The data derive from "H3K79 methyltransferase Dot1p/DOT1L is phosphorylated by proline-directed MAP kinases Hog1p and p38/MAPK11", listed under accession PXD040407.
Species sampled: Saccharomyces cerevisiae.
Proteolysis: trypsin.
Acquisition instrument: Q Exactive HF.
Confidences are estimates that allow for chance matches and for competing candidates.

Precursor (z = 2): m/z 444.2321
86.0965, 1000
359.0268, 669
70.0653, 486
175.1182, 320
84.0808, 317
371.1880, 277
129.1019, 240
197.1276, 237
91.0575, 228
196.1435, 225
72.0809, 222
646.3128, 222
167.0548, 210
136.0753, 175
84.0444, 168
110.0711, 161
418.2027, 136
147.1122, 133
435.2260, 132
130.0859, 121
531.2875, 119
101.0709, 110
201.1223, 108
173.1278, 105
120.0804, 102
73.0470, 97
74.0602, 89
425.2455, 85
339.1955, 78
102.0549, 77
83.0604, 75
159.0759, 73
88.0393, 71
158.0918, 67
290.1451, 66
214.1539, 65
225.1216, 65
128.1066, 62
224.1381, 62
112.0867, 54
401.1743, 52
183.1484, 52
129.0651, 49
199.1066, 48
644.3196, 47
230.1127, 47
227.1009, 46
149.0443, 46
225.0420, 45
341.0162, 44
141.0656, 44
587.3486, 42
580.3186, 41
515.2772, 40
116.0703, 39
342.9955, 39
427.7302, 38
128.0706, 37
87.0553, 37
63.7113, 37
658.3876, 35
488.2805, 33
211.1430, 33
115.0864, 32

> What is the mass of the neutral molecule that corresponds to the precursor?
Applying (m/z − 1.00728) × 2 yields 886.450 Da.

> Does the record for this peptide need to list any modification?
Modifications to report: none.

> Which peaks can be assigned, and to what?
84.0444 Imm-Q-17, 86.0965 Imm-L/I, 88.0393 Imm-D, 101.0709 a1, 112.0867 Imm-R-17, 158.0918 y1-17, 175.1182 y1, 214.1539 a2, 224.1381 b2-18, 225.1216 b2-17, 290.1451 y2, 401.1743 y3-17, 418.2027 y3, 435.2260 precursor-18(2+), 531.2875 y4, 646.3128 y5

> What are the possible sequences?
- QLDLQDR (prob. 0.99)

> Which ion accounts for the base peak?
The peak at m/z 86.0965 is the ion Imm-L/I, which here means the immonium ion of leucine or isoleucine.

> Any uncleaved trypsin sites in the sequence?
No missed sites.

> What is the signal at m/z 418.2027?
The peak at m/z 418.2027 belongs to y3, i.e. the last 3 residues (QDR), charge 1+.

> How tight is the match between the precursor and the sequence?
Theoretical m/z = 444.2327, thus error = -1.3 ppm.